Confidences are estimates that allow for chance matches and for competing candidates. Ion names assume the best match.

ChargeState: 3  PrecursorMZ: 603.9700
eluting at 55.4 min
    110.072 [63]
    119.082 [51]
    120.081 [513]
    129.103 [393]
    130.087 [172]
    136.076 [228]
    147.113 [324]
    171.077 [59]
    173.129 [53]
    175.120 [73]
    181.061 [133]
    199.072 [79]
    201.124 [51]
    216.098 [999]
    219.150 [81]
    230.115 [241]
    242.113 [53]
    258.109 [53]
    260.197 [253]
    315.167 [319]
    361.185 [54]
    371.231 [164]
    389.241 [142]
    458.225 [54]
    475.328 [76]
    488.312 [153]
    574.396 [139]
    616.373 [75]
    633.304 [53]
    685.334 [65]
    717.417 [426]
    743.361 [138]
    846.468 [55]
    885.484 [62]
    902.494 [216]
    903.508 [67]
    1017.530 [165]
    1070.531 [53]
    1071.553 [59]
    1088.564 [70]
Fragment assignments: 147.113 -> y1 +K | 260.197 -> y2 +I | 389.241 -> y3 +E | 488.312 -> y4 +V | 616.373 -> y5 +Q | 717.417 -> y6 +T | 902.494 -> y8 +GQ | 1017.530 -> y9 +D | 1088.564 -> y10 +A | 216.098 -> b2 +SQ | 315.167 -> b3 +V | 129.103 -> y1-H2O | 130.087 -> y1-NH3 | 371.231 -> y3-H2O | 199.072 -> b2-NH3 | 230.115 -> internal QT | 258.109 -> internal AAD | 458.225 -> internal TQVE | 120.081 -> imm F
Likeliest peptide: SQVFSTAADGQTQVEIK isolated at M+1
Estimated confidence: very likely, 90%
Modified residues: none; Theoretical neutral mass: 1807.8952 Da; Matched intensity: 74%; Bond coverage: 11 of 16; Organism: Homo sapiens; Order taken from the database: S1-Q2, F4-A7, G10-Q11

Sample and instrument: The sample comes from Homo sapiens. The enzyme used for digestion was trypsin. The spectra were recorded with HCD fragmentation.